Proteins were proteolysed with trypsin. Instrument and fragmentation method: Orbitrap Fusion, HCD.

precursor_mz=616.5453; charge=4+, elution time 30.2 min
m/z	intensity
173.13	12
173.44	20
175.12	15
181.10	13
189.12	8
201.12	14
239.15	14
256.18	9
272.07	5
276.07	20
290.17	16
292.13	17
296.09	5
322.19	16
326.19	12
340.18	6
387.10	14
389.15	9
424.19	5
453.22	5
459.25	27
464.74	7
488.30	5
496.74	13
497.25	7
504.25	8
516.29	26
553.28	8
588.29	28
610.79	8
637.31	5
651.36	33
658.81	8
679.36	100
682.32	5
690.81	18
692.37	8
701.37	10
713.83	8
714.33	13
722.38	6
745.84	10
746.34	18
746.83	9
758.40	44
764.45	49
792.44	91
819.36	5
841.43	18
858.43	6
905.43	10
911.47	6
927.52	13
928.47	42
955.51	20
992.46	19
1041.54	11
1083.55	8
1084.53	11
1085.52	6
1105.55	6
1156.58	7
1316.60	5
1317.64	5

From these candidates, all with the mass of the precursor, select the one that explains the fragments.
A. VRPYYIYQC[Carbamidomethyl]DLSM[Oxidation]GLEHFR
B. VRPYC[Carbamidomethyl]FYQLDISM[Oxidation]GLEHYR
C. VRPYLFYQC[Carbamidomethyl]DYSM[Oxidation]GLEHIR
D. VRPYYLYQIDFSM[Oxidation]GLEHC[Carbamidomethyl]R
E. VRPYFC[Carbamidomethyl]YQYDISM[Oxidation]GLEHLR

The answer is A, VRPYYIYQC[Carbamidomethyl]DLSM[Oxidation]GLEHFR. Ion types: b and y; matched: 21 for A, 3 for B, 3 for C, 10 for D and 3 for E.

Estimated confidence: 99%
Annotation: 173.13 -> int. LS-CO, 175.12 -> y(1), 201.12 -> int. LS, 239.15 -> b(2)-NH3, 256.18 -> b(2), 276.07 -> int. C[Carbamidomethyl]D, 292.13 -> int. YQ, 322.19 -> y(2), 340.18 -> b(5)++, 389.15 -> int. C[Carbamidomethyl]DL, 424.19 -> int. PYY, 453.22 -> y(7)++, 459.25 -> y(3), 464.74 -> y(8)-CH4SO++, 488.30 -> a(4), 496.74 -> y(8)++, 516.29 -> b(4), 553.28 -> y(9)++, 588.29 -> y(4), 610.79 -> y(10)++, 651.36 -> a(5), 658.81 -> y(11)-CH4SO++, 679.36 -> b(5), 690.81 -> y(11)++, 701.37 -> y(5), 745.84 -> y(12)-H2O++, 746.34 -> y(12)-H2O++ isotope, 758.40 -> y(6), 764.45 -> a(6), 792.44 -> b(6), 841.43 -> y(7)-CH4SO, 905.43 -> y(7), 927.52 -> a(7), 955.51 -> b(7), 992.46 -> y(8), 1041.54 -> y(9)-CH4SO, 1083.55 -> b(8), 1105.55 -> y(9), 1156.58 -> y(10)-CH4SO, 1316.60 -> y(11)-CH4SO